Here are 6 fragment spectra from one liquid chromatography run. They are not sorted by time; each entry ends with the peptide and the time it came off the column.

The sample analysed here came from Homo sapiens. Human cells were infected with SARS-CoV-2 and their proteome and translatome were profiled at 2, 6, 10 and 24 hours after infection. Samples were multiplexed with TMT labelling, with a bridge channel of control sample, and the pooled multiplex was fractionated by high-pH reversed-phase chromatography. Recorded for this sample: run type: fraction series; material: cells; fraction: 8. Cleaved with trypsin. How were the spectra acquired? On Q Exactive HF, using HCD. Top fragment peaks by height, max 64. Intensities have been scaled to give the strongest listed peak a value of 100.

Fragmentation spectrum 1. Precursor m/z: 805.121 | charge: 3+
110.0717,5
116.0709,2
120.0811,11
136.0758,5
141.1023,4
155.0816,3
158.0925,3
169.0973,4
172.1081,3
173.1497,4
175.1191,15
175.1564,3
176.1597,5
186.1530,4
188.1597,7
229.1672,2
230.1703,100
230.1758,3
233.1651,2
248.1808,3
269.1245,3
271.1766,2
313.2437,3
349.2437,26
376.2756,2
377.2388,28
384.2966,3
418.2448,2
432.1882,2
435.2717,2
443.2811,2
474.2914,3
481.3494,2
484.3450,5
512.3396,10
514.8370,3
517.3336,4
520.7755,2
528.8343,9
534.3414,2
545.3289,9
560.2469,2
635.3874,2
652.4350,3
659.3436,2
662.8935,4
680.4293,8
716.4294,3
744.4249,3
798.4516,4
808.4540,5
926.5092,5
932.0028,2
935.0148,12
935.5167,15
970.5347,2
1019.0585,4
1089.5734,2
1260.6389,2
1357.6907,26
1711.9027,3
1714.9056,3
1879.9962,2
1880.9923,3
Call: (+229.16)-FPAPGK(+229.16)PGNYQYTVFLR [firm]
What each peak is:
* 230.1703 = whole tag
* 377.2388 = b1
* 349.2437 = a1
* 1357.6907 = y11
* 935.5167 = y14 2+ iso1
* 175.1191 = y1
* 935.0148 = y14 2+
* 120.0811 = immonium F
* 512.3396 = internal PGK(+229.16)
* 528.8343 = b6 2+
* 545.3289 = b3
* 680.4293 = internal PAPGK(+229.16)
* 136.0758 = immonium Y
* 926.5092 = y7
* 808.4540 = b11 2+
* 141.1023 = internal PA-CO
* 169.0973 = internal PA
* 798.4516 = y6
* 517.3336 = a3
* 1019.0585 = y16 2+
* 662.8935 = b9 2+
* 474.2914 = b2
* 269.1245 = internal PGN
* 1880.9923 = b13 iso1
* 744.4249 = b10 2+
* 158.0925 = y1-NH3
* 155.0816 = internal PG
* 1089.5734 = y8
* 435.2717 = y3
* 1879.9962 = b13
* 432.1882 = internal PGNY
* 635.3874 = y5
* 271.1766 = y2-NH3
* 970.5347 = y15 2+
* 1260.6389 = y10
* 418.2448 = y3-NH3
* 560.2469 = internal PGNYQ
* 534.3414 = y4
* 932.0028 = b13-NH3 2+
RT: 100.8 min

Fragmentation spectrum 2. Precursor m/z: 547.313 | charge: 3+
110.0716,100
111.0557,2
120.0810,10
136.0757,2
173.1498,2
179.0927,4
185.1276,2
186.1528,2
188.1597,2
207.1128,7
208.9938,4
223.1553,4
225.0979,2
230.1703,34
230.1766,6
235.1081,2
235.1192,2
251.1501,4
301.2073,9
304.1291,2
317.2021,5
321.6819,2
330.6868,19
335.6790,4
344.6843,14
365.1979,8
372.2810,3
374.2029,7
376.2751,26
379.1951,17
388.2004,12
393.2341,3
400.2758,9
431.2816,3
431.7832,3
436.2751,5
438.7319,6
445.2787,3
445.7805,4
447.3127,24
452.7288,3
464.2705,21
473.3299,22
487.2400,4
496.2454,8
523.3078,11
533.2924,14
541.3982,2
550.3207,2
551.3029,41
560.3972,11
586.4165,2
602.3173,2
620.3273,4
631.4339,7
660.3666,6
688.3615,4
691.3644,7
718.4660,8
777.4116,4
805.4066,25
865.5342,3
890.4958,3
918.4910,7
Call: (+229.16)-SFSHSFSALAK(+229.16) [firm]
What each peak is:
* 110.0716 = immonium H
* 551.3029 = b3
* 230.1703 = whole tag
* 376.2751 = y1
* 447.3127 = y2
* 464.2705 = b2
* 379.1951 = b5-H2O 2+
* 344.6843 = b4 2+
* 533.2924 = b3-H2O
* 388.2004 = b5 2+
* 560.3972 = y3
* 523.3078 = a3
* 120.0810 = immonium F
* 718.4660 = y5
* 496.2454 = b7-H2O 2+
* 207.1128 = internal FS-CO
* 631.4339 = y4
* 660.3666 = a4
* 317.2021 = b1
* 436.2751 = a2
* 335.6790 = b4-H2O 2+
* 688.3615 = b4
* 865.5342 = y6
* 452.7288 = b6-H2O 2+
* 235.1081 = internal FS
* 225.0979 = internal SH
* 185.1276 = internal AL
RT: 62.4 min

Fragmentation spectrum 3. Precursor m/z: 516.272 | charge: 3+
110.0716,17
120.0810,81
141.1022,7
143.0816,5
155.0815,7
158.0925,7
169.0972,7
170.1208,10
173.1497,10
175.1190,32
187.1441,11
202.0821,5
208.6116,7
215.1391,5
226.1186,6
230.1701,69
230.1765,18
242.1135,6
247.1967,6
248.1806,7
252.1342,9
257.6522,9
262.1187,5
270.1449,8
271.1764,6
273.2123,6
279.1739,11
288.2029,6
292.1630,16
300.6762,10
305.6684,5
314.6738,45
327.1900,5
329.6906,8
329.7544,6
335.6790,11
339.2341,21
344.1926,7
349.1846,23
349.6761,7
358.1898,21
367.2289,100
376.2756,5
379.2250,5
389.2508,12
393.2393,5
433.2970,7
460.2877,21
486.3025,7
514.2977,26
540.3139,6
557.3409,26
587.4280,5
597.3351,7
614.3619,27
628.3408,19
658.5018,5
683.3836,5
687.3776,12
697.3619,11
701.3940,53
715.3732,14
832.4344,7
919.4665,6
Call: (+229.16)-HFNSMSGPATLR [firm]
What each peak is:
* 367.2289 = b1
* 120.0810 = immonium F
* 230.1701 = whole tag
* 701.3940 = y7
* 314.6738 = b3 2+
* 175.1190 = y1
* 614.3619 = y6
* 514.2977 = b2
* 557.3409 = y5
* 349.1846 = b4-H2O 2+
* 358.1898 = b4 2+
* 339.2341 = a1
* 460.2877 = y4
* 628.3408 = b3
* 110.0716 = immonium H
* 715.3732 = b4
* 389.2508 = y3
* 687.3776 = a4
* 187.1441 = internal TL-CO
* 279.1739 = y5 2+
* 697.3619 = b4-H2O
* 252.1342 = internal PAT-H2O
* 257.6522 = b2 2+
* 270.1449 = internal PAT
* 832.4344 = y8
* 169.0972 = internal PA
* 141.1022 = internal PA-CO
* 155.0815 = internal GP
* 486.3025 = a2
* 597.3351 = y6-NH3
* 349.6761 = b4-NH3 2+
* 158.0925 = y1-NH3
* 919.4665 = y9
* 271.1764 = y2-NH3
* 242.1135 = internal SGP
* 226.1186 = internal GPA
* 540.3139 = y5-NH3
* 288.2029 = y2
* 215.1391 = internal TL
* 262.1187 = internal FN
* 202.0821 = internal NS
* 305.6684 = b3-H2O 2+
* 683.3836 = y7-H2O
RT: 36.9 min

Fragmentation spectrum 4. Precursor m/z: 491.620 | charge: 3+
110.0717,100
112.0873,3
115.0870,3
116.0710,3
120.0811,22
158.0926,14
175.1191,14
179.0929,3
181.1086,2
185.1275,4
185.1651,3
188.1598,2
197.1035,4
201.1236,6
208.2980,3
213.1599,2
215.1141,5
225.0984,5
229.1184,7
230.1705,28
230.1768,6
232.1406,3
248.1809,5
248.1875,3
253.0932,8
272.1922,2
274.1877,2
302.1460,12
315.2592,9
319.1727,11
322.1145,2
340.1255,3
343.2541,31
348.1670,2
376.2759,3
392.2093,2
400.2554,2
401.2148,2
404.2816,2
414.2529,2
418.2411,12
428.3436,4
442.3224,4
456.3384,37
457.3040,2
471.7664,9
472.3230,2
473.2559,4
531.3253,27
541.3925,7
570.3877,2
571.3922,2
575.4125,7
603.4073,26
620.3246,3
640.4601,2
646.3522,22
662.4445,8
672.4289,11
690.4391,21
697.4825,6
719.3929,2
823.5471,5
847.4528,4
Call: (+229.16)-LLFSHDLVSGR [firm]
What each peak is:
* 110.0717 = immonium H
* 456.3384 = b2
* 343.2541 = b1
* 230.1705 = whole tag
* 531.3253 = y5
* 603.4073 = b3
* 646.3522 = y6
* 120.0811 = immonium F
* 690.4391 = b4
* 175.1191 = y1
* 158.0926 = y1-NH3
* 302.1460 = y3-NH3
* 418.2411 = y4
* 319.1727 = y3
* 672.4289 = b4-H2O
* 471.7664 = b6 2+
* 315.2592 = a1
* 253.0932 = internal HD
* 662.4445 = a4
* 229.1184 = internal DL
* 575.4125 = a3
* 201.1236 = internal DL-CO
* 225.0984 = internal SH
* 215.1141 = y2-NH3
* 428.3436 = a2
* 197.1035 = internal SH-CO
* 112.0873 = immonium R-NH3
* 340.1255 = internal SHD
* 232.1406 = y2
* 185.1651 = internal LV-CO
* 414.2529 = b5 2+
* 401.2148 = y4-NH3
* 392.2093 = y7 2+
* 213.1599 = internal LV
* 322.1145 = internal SHD-H2O
RT: 75.8 min

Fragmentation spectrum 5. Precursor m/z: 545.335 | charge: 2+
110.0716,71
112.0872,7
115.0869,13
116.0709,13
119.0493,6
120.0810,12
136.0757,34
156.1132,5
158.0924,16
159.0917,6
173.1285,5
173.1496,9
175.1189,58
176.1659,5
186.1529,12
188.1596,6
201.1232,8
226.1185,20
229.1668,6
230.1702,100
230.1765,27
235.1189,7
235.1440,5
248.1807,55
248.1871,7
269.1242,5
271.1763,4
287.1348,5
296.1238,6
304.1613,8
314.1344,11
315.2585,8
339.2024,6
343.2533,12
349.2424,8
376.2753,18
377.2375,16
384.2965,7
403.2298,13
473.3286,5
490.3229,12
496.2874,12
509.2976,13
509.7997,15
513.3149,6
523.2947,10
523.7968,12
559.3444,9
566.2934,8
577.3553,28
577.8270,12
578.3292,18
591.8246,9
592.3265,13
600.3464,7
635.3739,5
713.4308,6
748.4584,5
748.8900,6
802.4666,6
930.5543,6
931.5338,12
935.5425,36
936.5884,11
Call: (+229.16)-FISPQLR [firm]
What each peak is:
* 230.1702 = whole tag
* 175.1189 = y1
* 577.3553 = b3
* 158.0924 = y1-NH3
* 377.2375 = b1
* 120.0810 = immonium F
* 490.3229 = b2
* 496.2874 = y4-NH3
* 559.3444 = b3-H2O
* 349.2424 = a1
* 112.0872 = immonium R-NH3
* 600.3464 = y5
* 802.4666 = b5
* 713.4308 = y6
* 513.3149 = y4
* 339.2024 = internal PQL
* 271.1763 = y2-NH3
RT: 61.5 min

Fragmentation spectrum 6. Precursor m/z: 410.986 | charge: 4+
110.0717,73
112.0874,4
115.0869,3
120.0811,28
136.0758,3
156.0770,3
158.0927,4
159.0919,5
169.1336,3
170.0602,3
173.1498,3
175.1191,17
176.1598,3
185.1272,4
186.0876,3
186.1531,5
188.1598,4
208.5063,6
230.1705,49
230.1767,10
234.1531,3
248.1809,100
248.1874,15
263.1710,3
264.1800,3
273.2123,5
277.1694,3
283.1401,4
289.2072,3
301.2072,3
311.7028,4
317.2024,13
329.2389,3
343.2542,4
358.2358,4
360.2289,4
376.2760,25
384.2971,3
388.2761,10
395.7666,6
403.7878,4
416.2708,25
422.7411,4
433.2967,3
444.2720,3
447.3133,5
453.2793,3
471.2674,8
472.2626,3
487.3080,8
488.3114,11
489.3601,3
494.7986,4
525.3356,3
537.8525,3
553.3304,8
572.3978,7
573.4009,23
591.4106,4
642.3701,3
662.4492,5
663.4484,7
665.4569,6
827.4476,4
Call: (+229.16)-SVHFPGQAVGTRR [firm]
What each peak is:
* 110.0717 = immonium H
* 230.1705 = whole tag
* 120.0811 = immonium F
* 416.2708 = b2
* 175.1191 = y1
* 317.2024 = b1
* 388.2761 = a2
* 471.2674 = y9 2+
* 553.3304 = b3
* 283.1401 = internal PGQ
* 422.7411 = y8 2+
* 112.0874 = immonium R-NH3
* 158.0927 = y1-NH3
* 827.4476 = y8-NH3
* 525.3356 = a3
* 277.1694 = b3 2+
* 472.2626 = y4-NH3
* 642.3701 = y6-NH3
* 289.2072 = a1
RT: 27.3 min